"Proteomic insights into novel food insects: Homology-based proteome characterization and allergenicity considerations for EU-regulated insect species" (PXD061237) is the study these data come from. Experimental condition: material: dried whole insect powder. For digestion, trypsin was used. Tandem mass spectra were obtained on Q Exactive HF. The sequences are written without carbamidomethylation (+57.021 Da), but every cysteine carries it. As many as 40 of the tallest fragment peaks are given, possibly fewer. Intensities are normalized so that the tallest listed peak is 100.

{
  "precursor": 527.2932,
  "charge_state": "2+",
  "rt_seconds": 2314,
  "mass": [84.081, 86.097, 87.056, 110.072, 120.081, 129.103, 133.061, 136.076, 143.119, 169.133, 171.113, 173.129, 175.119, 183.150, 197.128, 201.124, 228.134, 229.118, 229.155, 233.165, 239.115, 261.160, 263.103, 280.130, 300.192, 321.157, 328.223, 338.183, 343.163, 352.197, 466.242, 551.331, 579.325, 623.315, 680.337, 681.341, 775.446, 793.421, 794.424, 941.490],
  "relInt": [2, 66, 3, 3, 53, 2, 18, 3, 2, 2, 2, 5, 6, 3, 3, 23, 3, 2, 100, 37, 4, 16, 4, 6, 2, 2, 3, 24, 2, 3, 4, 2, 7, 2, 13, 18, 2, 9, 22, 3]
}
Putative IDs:
* LFIGGLDYR (firm, 99%)
Modified residues: none | Calculated mass: 1052.5655 Da | Precursor mass error: +6.0 ppm | Backbone bonds with an ion: 5 of 8 | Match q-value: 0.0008 | Order taken from the database: L1-F2, G5-D7
Assigned peaks: 86.10 -> L/I immonium, 120.08 -> F immonium, 136.08 -> Y immonium, 143.12 -> int. IG-CO, 171.11 -> int. IG, 175.12 -> y1, 201.12 -> int. LD-CO, 228.13 -> int. IGG, 229.12 -> int. LD, 233.17 -> a2, 261.16 -> b2, 321.16 -> y2-NH3, 338.18 -> y2, 343.16 -> int. GGLD, 623.32 -> y5, 680.34 -> y6, 793.42 -> y7